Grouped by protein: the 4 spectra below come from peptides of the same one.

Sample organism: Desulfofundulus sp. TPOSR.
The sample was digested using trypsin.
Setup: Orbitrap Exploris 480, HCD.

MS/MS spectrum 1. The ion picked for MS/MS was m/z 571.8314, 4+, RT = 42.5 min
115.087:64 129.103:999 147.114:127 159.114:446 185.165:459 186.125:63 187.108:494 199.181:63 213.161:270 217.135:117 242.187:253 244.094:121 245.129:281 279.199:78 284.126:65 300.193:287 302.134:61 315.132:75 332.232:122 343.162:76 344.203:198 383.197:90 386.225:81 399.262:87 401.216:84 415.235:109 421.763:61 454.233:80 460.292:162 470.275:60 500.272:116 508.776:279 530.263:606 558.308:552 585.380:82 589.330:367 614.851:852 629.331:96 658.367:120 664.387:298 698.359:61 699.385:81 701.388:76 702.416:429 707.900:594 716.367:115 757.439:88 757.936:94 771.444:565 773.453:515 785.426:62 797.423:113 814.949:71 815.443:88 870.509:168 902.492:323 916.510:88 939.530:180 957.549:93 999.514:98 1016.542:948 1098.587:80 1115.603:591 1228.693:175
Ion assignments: 129.103 = y1-H2O; 147.114 = y1; 159.114 = int VS-CO; 185.165 = int VI-CO; 186.125 = int GK; 187.108 = int VS; 213.161 = int VI; 217.135 = int PF-CO; 242.187 = b2; 244.094 = int NE; 245.129 = int PF; 284.126 = int DVS-H2O; 300.193 = int SVI; 302.134 = int DVS; 315.132 = int NEA; 332.232 = y3; 343.162 = int VNE; 386.225 = b7++; 399.262 = int VSVI; 415.235 = int PFVA; 460.292 = y4; 470.275 = b9-H2O++; 508.776 = y9++; 530.263 = int PFVAD; 558.308 = y10++; 585.380 = b5; 589.330 = y5; 614.851 = y11++; 629.331 = int PFVADV; 664.387 = y12++; 699.385 = y13-NH3++; 702.416 = y6; 707.900 = y13++; 757.439 = y14++; 757.936 = y14++ isotope; 771.444 = b7; 773.453 = y7; 814.949 = y15++; 815.443 = y15++ isotope; 870.509 = b8; 902.492 = y8; 939.530 = b9-H2O; 957.549 = b9; 999.514 = y9-NH3; 1016.542 = y9; 1098.587 = y10-NH3; 1115.603 = y10; 1228.693 = y11
Match: LKPFVADVSVIVNEAIEQGKK
Estimated confidence: 99%

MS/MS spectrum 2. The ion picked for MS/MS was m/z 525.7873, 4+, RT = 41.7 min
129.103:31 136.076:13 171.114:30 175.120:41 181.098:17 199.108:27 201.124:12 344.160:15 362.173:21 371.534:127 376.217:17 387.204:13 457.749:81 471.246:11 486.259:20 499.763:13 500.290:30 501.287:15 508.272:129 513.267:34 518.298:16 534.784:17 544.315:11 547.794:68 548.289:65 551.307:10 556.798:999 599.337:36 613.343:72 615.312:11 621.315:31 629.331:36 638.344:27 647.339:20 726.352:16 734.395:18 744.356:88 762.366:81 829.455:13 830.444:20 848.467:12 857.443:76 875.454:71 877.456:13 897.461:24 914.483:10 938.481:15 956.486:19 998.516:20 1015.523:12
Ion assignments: 136.076 = imm Y; 171.114 = int PT-CO; 175.120 = y1; 181.098 = int PT-H2O; 199.108 = int PT; 201.124 = int LS; 344.160 = int PTY-H2O; 362.173 = int PTY; 371.534 = y9+++; 376.217 = y6++; 387.204 = b3-H2O; 457.749 = y7++; 471.246 = int LEDI; 486.259 = b8-NH3++; 499.763 = y8-NH3++; 500.290 = b4-H2O; 508.272 = y8++; 518.298 = b4; 534.784 = b9-NH3++; 547.794 = y9-H2O++; 548.289 = y9-NH3++; 551.307 = y4; 556.798 = y9++; 613.343 = y10++; 621.315 = y5-NH3; 629.331 = b5-H2O; 638.344 = y5; 647.339 = b5; 734.395 = y6-NH3; 744.356 = b6-H2O; 762.366 = b6; 848.467 = y14++; 857.443 = b7-H2O; 875.454 = b7; 897.461 = y7-NH3; 914.483 = y7; 998.516 = y8-NH3; 1015.523 = y8
Match: EFKLEDILPTYLSYGRR
Estimated confidence: 99%

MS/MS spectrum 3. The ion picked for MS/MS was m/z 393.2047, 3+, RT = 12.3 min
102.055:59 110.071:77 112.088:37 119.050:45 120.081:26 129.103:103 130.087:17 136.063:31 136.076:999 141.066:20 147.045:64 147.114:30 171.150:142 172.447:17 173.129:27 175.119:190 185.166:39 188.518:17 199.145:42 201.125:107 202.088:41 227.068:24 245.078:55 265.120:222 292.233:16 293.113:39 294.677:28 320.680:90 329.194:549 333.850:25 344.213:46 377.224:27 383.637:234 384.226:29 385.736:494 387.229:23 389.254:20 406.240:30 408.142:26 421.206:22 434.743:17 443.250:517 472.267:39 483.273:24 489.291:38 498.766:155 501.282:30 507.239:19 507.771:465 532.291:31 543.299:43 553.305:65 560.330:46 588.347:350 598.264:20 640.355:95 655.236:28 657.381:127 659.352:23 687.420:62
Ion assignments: 102.055 = imm E; 112.088 = imm R-NH3; 136.076 = imm Y; 175.119 = y1; 227.068 = int ED-H2O; 245.078 = int ED; 265.120 = a2; 293.113 = b2; 320.680 = y6-NH3++; 329.194 = y6++; 377.224 = y7-NH3++; 385.736 = y7++; 408.142 = b3; 443.250 = y8++; 472.267 = y4-NH3; 483.273 = int PASAR; 489.291 = y4; 498.766 = y9-H2O++; 507.771 = y9++; 543.299 = y5-NH3; 560.330 = y5; 640.355 = y6-NH3; 657.381 = y6
Match: YEDLPASARR
Estimated confidence: 99%

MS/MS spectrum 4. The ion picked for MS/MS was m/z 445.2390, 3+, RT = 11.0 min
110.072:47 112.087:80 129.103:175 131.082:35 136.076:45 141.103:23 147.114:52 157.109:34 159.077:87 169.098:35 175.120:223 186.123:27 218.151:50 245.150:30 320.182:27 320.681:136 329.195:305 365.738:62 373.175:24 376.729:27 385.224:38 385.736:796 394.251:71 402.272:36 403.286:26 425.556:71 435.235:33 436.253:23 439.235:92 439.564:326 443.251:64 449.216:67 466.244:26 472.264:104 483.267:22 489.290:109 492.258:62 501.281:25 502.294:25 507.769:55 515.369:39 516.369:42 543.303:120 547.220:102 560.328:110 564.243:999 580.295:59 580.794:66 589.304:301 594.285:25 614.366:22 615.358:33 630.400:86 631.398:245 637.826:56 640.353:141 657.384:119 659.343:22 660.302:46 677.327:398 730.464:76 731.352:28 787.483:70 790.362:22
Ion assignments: 112.087 = imm R-NH3; 131.082 = int AS-CO; 136.076 = imm Y; 141.103 = int PA-CO; 157.109 = y1-H2O; 159.077 = int AS; 169.098 = int PA; 175.120 = y1; 245.150 = y4++; 320.681 = y6-NH3++; 329.195 = y6++; 376.729 = y7-H2O++; 385.736 = y7++; 439.235 = prec-H2O+++; 439.564 = prec-NH3+++; 443.251 = y8++; 449.216 = b3; 472.264 = y4-NH3; 483.267 = int PASAR; 489.290 = y4; 507.769 = y9++; 543.303 = y5-NH3; 547.220 = b4-NH3; 560.328 = y5; 564.243 = b4; 580.295 = b10++; 580.794 = y10-NH3++; 589.304 = y10++; 640.353 = y6-NH3; 657.384 = y6; 660.302 = b5-NH3; 677.327 = b5
Match: RYEDLPASARR
Estimated confidence: 99%

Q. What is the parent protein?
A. Adenylosuccinate synthetase (purA, A0A1M6D4E7, Desulfofundulus thermosubterraneus).

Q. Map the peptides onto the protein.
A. EFKLEDILPTYLSYGRR (179-195), LKPFVADVSVIVNEAIEQGKK (196-216), RYEDLPASARR (385-395), YEDLPASARR (386-395).

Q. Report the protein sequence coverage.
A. A total of 49 of 427 residues (11%).